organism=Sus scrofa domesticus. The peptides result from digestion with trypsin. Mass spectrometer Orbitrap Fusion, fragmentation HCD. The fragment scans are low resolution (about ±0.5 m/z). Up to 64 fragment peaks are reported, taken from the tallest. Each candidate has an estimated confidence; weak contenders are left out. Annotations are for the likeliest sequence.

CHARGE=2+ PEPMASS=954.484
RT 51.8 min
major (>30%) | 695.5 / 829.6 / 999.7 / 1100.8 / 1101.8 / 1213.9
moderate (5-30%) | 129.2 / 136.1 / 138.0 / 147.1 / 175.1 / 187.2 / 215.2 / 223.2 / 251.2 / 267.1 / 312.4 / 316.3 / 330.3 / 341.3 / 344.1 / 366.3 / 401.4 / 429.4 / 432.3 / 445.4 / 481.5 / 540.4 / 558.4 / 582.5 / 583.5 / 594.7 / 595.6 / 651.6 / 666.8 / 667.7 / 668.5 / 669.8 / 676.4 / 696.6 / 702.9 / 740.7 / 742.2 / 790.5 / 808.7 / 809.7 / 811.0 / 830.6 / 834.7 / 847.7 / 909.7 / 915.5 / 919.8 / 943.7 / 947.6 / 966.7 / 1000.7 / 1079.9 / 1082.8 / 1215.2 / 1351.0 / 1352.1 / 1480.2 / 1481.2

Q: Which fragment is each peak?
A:
- a2, 187.2
- b2, 215.2
- b3-H2O, 312.4
- b3, 330.3
- a4, 401.4
- b4, 429.4
- y3, 432.3
- b5-H2O, 540.4
- b5, 558.4
- b6, 695.5
- b6 iso1, 696.6
- y12 2+, 740.7
- b7-H2O, 790.5
- b7, 808.7
- b7 iso1, 809.7
- y6, 829.6
- y6 iso1, 830.6
- y14 2+, 847.7
- b8, 909.7
- b9, 966.7
- y8, 999.7
- y8 iso1, 1000.7
- b10, 1079.9
- y9-H2O, 1082.8
- y9, 1100.8
- y9 iso1, 1101.8
- y10, 1213.9
- y11, 1351.0
- y11 iso1, 1352.1

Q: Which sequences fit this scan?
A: ITDVEHITGLSFYQER (very high)

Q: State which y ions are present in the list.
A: y3, y6, y8, y9, y10, y11, y12 and y14.

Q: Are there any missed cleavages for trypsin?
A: There are none.

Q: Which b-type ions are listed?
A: b2, b3, b4, b5, b6, b7, b8, b9 and b10.